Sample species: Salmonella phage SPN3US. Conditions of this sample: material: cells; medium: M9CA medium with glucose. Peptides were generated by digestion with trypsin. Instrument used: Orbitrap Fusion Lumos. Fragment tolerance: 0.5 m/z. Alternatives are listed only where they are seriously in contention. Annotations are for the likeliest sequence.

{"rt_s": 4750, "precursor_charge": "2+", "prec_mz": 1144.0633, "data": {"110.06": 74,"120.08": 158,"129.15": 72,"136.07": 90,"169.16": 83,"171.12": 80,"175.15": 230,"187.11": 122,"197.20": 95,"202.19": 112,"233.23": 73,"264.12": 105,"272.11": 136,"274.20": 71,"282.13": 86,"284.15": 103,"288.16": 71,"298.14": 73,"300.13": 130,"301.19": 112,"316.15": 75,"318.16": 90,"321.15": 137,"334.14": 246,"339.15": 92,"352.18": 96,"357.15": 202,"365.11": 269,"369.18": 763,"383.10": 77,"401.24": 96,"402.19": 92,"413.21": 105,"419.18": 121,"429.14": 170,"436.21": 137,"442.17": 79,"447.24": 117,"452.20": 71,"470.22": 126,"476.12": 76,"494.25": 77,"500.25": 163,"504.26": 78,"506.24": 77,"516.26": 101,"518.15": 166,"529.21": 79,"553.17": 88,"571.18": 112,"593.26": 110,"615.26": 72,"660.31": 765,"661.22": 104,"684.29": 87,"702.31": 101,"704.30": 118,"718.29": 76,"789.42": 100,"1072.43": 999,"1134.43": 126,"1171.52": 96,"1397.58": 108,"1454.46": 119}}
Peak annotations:
175.15  y1
272.11  y2
369.18  y3
506.24  y4
660.31  y6
789.42  y7
1072.43  y9
1171.52  y10
1397.58  y12
1454.46  y13
187.11  b2
334.14  b3
447.24  b4
518.15  b5
352.18  y3-NH3
169.16  b2-H2O
316.15  b3-H2O
429.14  b4-H2O
500.25  b5-H2O
615.26  b6-H2O
702.31  b7-H2O
419.18  a4
110.06  immonium H
120.08  immonium F
661.22  y6 M+1
Candidate: EGFLADSLGPEVPWEPGHPPR
How sure: 99%
Close rivals: -
Modifications: none; Intensity explained: 57%; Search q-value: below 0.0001; Source protein: Uncharacterized protein (SPN3US_0087, G5DEI0); Protein's organism: Salmonella phage; Precursor neutral mass: 2286.112 Da; Residues whose order the peaks leave open: E1-G2, D6-L8, P10-E11, P13-W14, P16-G17